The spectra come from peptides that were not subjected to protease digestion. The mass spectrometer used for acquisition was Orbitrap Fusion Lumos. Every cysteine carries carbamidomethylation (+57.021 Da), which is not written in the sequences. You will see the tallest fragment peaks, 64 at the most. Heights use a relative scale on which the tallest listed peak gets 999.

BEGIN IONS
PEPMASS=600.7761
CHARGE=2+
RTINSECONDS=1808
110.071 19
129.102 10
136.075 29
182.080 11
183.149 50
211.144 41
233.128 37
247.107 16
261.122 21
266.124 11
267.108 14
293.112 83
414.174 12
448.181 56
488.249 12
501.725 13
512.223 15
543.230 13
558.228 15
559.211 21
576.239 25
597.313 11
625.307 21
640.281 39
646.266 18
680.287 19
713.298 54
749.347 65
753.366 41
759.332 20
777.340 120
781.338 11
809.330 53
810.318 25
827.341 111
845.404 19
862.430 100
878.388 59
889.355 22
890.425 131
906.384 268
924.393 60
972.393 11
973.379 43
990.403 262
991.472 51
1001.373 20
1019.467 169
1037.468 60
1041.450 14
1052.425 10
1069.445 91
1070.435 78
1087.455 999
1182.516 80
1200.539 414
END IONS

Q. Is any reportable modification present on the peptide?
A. No modification to report.

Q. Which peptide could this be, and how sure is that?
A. LPYNHQHEY
Certainty: 0.99

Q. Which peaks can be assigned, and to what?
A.
182.080: y1
448.181: y3
576.239: y4
713.298: y5
827.341: y6
414.174: y6^2+
990.403: y7
1087.455: y8
211.144: b2
488.249: b4
625.307: b5
753.366: b6
890.425: b7
1019.467: b8
293.112: y2-H2O
558.228: y4-H2O
559.211: y4-NH3
809.330: y6-H2O
810.318: y6-NH3
972.393: y7-H2O
973.379: y7-NH3
1069.445: y8-H2O
1070.435: y8-NH3
501.725: b8-NH3^2+
183.149: a2
597.313: a5
862.430: a7
991.472: a8
1200.539: prec
233.128: int PY-CO
261.122: int PY
266.124: int HQ
267.108: int HE
512.223: int PYNH
543.230: int YNHQ
640.281: int PYNHQ
777.340: int PYNHQH
110.071: imm. H
136.075: imm. Y

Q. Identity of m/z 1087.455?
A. m/z 1087.455 is assigned as y8, that is, the last 8 residues (PYNHQHEY), charge 1+.

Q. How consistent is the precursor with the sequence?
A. The calculated value is m/z 600.7753, and the resulting error is +1.4 ppm.

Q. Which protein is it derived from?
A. Acyl-CoA 6-desaturase (FADS2, O95864, Homo sapiens), residues 257 to 265.

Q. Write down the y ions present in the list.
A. y1, y3, y4, y5, y6, y7 and y8.